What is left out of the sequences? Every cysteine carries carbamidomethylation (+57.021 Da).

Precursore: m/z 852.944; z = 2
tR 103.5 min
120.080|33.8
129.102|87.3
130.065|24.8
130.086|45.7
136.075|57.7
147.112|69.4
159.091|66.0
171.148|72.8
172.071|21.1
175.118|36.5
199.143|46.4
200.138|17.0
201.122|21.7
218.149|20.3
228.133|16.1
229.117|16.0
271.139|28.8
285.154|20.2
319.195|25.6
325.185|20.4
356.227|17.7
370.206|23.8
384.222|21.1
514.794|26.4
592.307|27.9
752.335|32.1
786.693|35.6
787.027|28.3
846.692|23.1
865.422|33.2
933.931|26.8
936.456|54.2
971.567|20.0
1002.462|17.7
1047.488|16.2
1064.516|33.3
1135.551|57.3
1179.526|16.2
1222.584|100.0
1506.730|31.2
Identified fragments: {"y11": 1222.584, "y1-H2O": 129.102, "a2": 171.148, "y1": 147.112, "Imm-W": 159.091, "y10": 1135.551, "y8": 936.456, "b2": 199.143, "y1-NH3": 130.086, "y9": 1064.516, "y7": 865.422, "y6": 752.335, "y14": 1506.730, "internal-VGN": 271.139, "y5": 592.307, "y3": 319.195, "b4": 370.206, "y2-NH3": 201.122, "internal-VGNL": 384.222, "internal-GN": 172.071, "y2": 218.149, "internal-GNL": 285.154, "y2-H2O": 200.138, "y9-NH3": 1047.488, "internal-NL": 228.133}
Plausible peptides:
- VVGNLSAQALCSWTAK (confidence 0.99)
Monoisotopic mass: 1703.8665 Da; Intensity explained: 71%; Bond coverage: 12 of 15; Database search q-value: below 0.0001; Protein: Intersectin 2b (ITSN2, A0A671UZT7); Species: Sparus aurata; Precursor neutral mass: 1703.873 Da; Stretches of unproven order: G3-N4, S12-W13

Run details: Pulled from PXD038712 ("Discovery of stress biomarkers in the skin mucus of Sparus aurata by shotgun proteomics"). The sample was obtained from Sparus aurata. Conditions of this sample: material: skin mucus; treatment: hypoxia. The digest was prepared with trypsin. The instrument in this experiment was Q Exactive.